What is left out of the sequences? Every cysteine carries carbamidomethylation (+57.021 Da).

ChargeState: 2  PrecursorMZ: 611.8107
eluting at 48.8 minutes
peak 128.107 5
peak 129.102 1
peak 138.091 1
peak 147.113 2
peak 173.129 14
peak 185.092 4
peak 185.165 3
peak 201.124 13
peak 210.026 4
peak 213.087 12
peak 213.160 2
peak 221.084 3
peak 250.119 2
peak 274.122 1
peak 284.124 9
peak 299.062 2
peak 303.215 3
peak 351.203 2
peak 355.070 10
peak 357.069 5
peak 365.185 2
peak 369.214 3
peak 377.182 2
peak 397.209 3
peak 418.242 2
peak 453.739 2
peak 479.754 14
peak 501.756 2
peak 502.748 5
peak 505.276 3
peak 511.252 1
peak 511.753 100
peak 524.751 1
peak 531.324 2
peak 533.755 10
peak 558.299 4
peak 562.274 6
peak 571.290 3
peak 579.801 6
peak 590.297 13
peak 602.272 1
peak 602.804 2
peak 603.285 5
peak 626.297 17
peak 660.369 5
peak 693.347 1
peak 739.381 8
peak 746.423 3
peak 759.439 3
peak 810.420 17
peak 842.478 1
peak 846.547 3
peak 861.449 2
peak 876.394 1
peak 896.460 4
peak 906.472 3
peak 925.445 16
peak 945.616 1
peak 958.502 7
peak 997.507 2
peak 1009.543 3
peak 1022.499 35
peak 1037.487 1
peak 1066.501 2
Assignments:
147.11  y1 +K
365.19  y3 +M[Oxidation]A
626.30  y5 +NF
739.38  y6 +I
810.42  y7 +A
925.45  y8 +D
1022.50  y9 +P
511.75  y9(2+)
562.27  y10(2+) +T
201.12  b2 +VT
129.10  y1-H2O
746.42  y7-CH4SO
861.45  y8-CH4SO
958.50  y9-CH4SO
479.75  y9-CH4SO(2+)
502.75  y9-H2O(2+)
173.13  a2
602.80  precursor-H2O(2+)
185.09  int PD-CO
213.09  int PD
284.12  int PDA
397.21  int PDAI
511.25  int PDAIN
Best hit: VTPDAINFM[Oxidation]AK (prob. 99%)
Modifications: oxidation on M9
Calculated monoisotopic mass: 1221.6064 Da
Mass error: +0.4 ppm
Explained intensity: 68%
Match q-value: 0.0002
Protein: Riboflavin biosynthesis protein RibBA (ribA, A0A916KMV6)
Location: 40-50
Measured neutral mass: 1221.607 Da

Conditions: The sample derives from Dehalococcoides mccartyi CBDB1. The study examines how the proteome and the lysine acetylome of the organohalide-respiring bacterium Dehalococcoides mccartyi strain CBDB1 change across growth phases when it grows on 1,2,3-trichlorobenzene. Triplicate cultures were harvested in exponential and stationary phase. A second experiment also covered the inoculum and a control culture without electron acceptor, alongside transcript quantification of reductive dehalogenase genes. Urea lysis with freeze/thaw and sonication, DTT/IAA, trypsin digestion, C18 desalting; acetyl-lysine peptides enriched with PTMScan antibody beads; nanoLC C18 100 min gradient, Orbitrap Fusion or Q Exactive HF, HCD data-dependent acquisition. Sample details: strain: CBDB1; material: cells; medium: carbonate-buffered synthetic medium with acetate, hydrogen and 1,2,3-trichlorobenzene. The protease here was trypsin.